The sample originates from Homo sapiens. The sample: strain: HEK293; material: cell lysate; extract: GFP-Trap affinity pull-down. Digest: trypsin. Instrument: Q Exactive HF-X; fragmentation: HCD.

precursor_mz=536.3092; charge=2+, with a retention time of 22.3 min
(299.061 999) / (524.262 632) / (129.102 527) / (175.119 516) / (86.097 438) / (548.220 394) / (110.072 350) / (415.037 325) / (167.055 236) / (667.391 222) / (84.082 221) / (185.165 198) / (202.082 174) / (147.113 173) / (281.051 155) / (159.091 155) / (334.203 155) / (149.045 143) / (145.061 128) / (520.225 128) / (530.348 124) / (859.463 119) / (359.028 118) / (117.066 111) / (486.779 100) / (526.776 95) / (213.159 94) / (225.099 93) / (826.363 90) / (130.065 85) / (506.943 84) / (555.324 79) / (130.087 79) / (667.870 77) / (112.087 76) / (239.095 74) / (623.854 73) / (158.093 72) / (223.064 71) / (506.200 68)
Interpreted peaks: {"y1": 147.113, "y7": 859.463, "y8^2": 486.779, "b2": 213.159, "y1-H2O": 129.102, "y1-NH3": 130.087, "a2": 185.165, "immonium K-NH3": 84.082, "immonium L/I": 86.097, "immonium R-NH3": 112.087}
Top candidate: VLEAVRQEK, 0.90
Formula: C46H82N14O15 | Calculated monoisotopic mass: 1070.6084 Da | Bonds covered: 3 of 8 | Protein's organism: Homo sapiens | Residues the ladder does not order: E3-E8